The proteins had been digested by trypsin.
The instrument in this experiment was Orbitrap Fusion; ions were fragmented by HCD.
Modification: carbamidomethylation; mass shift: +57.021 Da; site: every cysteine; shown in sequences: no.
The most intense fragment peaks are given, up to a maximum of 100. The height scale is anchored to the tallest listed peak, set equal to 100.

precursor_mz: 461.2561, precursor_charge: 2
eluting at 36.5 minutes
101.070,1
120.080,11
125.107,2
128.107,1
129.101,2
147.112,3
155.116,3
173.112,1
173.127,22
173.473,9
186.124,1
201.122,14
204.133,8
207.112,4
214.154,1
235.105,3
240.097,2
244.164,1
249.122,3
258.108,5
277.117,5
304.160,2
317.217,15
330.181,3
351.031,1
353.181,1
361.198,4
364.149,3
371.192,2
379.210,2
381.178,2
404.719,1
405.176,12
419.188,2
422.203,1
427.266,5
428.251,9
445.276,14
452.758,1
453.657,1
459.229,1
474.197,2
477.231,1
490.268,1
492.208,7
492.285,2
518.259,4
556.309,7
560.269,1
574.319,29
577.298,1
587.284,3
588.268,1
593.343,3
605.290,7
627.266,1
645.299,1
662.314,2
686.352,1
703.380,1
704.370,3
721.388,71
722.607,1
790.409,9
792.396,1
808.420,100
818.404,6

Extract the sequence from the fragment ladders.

For precursor m/z 461.2561 and charge 2+: neutral mass 920.498 Da.

Here is the y series, read from the C-terminus and starting from water plus a proton (19.018):
y1 147.112: +128.094 = K
y2 204.133: +57.021 = G
y3 317.217: +113.084 = L/I
y4 445.276: +128.059 = Q
y5 574.319: +129.043 = E
y6 721.388: +147.069 = F
y7 808.420: +87.032 = S
Spacing between the final y ion and MH+: 113.08 = L/I

b ladder, starting at 1.007 for a proton, read from the N-terminus:
b2 201.122: +200.115 = a gap consistent with L/I + S, or T + V
b4 477.231: +276.109 = a gap consistent with E + F
b5 605.290: +128.059 = Q
From: last b ion; to: whole peptide (MH+ - H2O); difference: 298.20 = residues left unassigned

The matched sequence, LSFEQLGK, has a theoretical mass of 920.497 Da. Telling L from I takes more than these masses.

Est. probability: 99%
Assignments:
- 147.112: y1
- 204.133: y2
- 317.217: y3
- 445.276: y4
- 574.319: y5
- 721.388: y6
- 361.198: y6^2
- 808.420: y7
- 404.719: y7^2
- 201.122: b2
- 477.231: b4
- 605.290: b5
- 129.101: y1-18
- 186.124: y2-18
- 427.266: y4-18
- 428.251: y4-17
- 556.309: y5-18
- 703.380: y6-18
- 704.370: y6-17
- 790.409: y7-18
- 330.181: b3-18
- 459.229: b4-18
- 587.284: b5-18
- 588.268: b5-17
- 173.127: a2
- 577.298: a5
- 207.112: SF-28 internal
- 235.105: SF internal
- 240.097: EQ-18 internal
- 249.122: FE-28 internal
- 258.108: EQ internal
- 277.117: FE internal
- 353.181: EQL-18 internal
- 364.149: SFE internal
- 371.192: EQL internal
- 405.176: FEQ internal
- 492.208: SFEQ internal
- 518.259: FEQL internal
- 101.070: Imm-Q
- 120.080: Imm-F